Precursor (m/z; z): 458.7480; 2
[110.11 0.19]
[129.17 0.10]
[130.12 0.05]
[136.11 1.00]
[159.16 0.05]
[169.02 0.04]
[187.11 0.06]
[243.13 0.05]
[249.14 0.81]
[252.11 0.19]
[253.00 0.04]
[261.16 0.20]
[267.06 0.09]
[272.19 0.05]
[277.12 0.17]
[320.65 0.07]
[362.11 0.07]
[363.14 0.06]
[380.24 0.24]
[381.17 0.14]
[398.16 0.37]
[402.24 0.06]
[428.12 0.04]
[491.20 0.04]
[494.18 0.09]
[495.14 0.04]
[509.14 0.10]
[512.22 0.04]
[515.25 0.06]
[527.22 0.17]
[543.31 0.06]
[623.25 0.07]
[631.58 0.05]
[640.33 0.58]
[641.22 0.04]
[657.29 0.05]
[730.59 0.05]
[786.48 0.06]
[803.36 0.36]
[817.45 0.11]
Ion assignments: 261.16 is y2 +NK; 527.22 is y4 +HE; 640.33 is y5 +L; 320.65 is y5²⁺; 803.36 is y6 +Y; 402.24 is y6²⁺; 277.12 is b2 +LY; 129.17 is y1-H2O; 243.13 is y2-H2O; 623.25 is y5-NH3; 249.14 is a2; 509.14 is y4-H2O or b4-H2O; 110.11 is immonium H; 136.11 is immonium Y; 641.22 is y5 M+1
Rank 1: LYLHENK (95%)
PTMs: none; Molecular formula: C42H65N11O12; Theoretical neutral mass: 915.4814 Da; Precursor mass error: +0.0 ppm; Share of listed intensity explained: 65%; Bond coverage: 4 of 6; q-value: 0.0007; Measured neutral mass: 915.481 Da; Order taken from the database: H4-E5, N6-K7

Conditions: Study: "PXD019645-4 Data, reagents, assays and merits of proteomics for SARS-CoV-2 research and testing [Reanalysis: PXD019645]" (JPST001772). The digest was prepared with trypsin. The peptides were measured on Orbitrap Fusion Lumos. Expect fragment mass errors of up to 0.5 m/z.